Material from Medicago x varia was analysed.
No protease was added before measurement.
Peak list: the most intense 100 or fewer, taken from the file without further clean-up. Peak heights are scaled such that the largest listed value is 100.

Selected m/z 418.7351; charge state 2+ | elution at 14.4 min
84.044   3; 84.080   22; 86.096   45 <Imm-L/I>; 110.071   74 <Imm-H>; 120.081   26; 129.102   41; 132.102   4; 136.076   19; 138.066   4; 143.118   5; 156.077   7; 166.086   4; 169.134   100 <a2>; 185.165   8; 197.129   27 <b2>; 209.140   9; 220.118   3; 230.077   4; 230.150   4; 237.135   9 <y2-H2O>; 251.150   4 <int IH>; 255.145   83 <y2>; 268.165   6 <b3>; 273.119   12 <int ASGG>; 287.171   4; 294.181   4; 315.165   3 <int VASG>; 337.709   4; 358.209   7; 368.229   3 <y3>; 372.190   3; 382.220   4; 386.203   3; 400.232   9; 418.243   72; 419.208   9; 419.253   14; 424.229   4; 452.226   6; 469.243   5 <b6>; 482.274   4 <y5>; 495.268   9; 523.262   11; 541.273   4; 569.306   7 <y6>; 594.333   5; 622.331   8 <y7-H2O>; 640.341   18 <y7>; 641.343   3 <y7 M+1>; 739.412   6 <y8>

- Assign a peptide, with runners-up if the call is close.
  1. PVASGGIHV (very high)

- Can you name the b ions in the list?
  b2, b3 and b6.

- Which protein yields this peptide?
  Ribulose bisphosphate carboxylase large chain (rbcL, P04991, Medicago sativa), residues 376 to 384 (other genes whose proteins hold it: 8).